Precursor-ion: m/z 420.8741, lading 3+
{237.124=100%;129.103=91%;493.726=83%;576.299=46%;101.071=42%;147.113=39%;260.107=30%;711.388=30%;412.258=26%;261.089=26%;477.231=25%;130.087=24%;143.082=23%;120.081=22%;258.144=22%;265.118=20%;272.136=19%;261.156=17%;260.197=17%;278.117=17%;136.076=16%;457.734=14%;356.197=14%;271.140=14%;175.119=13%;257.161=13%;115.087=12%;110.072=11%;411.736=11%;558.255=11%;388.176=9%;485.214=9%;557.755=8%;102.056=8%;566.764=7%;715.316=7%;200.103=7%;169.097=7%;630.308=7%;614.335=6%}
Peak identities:
147.113,y1 +K
272.136,b2 +RD
493.726,b8++
557.755,b9++ +Q
129.103,y1-H2O
130.087,y1-NH3
257.161,y2-H2O
258.144,y2-NH3
558.255,y5-H2O
485.214,b8-NH3++
101.071,Imm-Q
102.056,Imm-E
Candidate: RDWRAEGDQK, good, 90%
Calculated mass: 1259.6007 Da | Error: -0.2 ppm | Bond coverage: 3 of 9 | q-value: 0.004 | Protein: alkaline phosphatase (Esi_0002_0097, D7FQ12) | Residues: 21-30 | Taxon: Ectocarpus siliculosus | Stretches of unproven order: R1-D2, W3-D8

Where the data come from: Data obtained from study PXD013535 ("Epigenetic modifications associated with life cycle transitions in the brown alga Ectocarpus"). Material from Ectocarpus siliculosus was analysed. Conditions of this sample: strain: Ec32; material: histones from isolated nuclei; extract: acid-extracted histones, SDS-PAGE gel band, protease digest. The peptides result from digestion with trypsin. Recorded with HCD fragmentation (instrument: Q Exactive HF-X).